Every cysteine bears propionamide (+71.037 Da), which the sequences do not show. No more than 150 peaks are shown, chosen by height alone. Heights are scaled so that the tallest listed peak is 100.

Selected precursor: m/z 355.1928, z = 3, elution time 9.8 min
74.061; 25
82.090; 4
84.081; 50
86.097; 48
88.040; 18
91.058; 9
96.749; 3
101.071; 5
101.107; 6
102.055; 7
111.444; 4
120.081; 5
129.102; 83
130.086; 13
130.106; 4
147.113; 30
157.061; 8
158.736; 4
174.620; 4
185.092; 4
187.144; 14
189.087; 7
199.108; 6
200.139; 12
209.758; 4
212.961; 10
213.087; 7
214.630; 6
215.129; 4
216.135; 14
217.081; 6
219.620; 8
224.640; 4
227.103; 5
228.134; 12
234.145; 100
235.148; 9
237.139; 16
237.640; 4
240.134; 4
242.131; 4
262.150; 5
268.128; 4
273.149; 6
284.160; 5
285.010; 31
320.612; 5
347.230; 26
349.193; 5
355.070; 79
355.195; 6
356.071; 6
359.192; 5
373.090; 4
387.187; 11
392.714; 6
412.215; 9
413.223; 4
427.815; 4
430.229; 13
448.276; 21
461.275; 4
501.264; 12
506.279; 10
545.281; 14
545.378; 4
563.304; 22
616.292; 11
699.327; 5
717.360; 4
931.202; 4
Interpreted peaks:
y1 +K: 147.113
y1^2+: 74.061
y2 +S: 234.145
y3 +I: 347.230
y4 +T: 448.276
y4^2+: 224.640
y5 +D: 563.304
b2 +AK: 200.139
b4 +ET: 430.229
b5 +A: 501.264
b6 +D: 616.292
y1-H2O: 129.102
y1-NH3: 130.086
y2-H2O: 216.135
y5-H2O^2+: 273.149
y7-H2O^2+: 359.192
b4-H2O: 412.215
b5-H2O^2+: 242.131
b7-H2O: 699.327
precursor-H2O^3+: 349.193
precursor^3+: 355.195
internal DT-CO: 189.087
internal DT: 217.081
imm K-NH3: 84.081
imm L/I: 86.097
imm D: 88.040
imm K: 101.107
imm E: 102.055
y1-H2O isotope: 130.106
y2 isotope: 235.148
Putative IDs:
- AKETADTISK	99%
Modifications: none | Formula: C44H78N12O18 | Mass error: +0.8 ppm | Matched intensity: 62% | Cleavages seen: 7 of 9 | Neutral mass: 1062.557 Da | Residues whose order the peaks leave open: A1-K2, E3-T4

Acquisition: The biological source of the sample is Bos taurus. Conditions of this sample: strain: German Holstein; material: kidney cortex and medulla; medium: total mixed ration, 15% crude protein. The peptides result from digestion with trypsin. These spectra were measured on Q Exactive HF.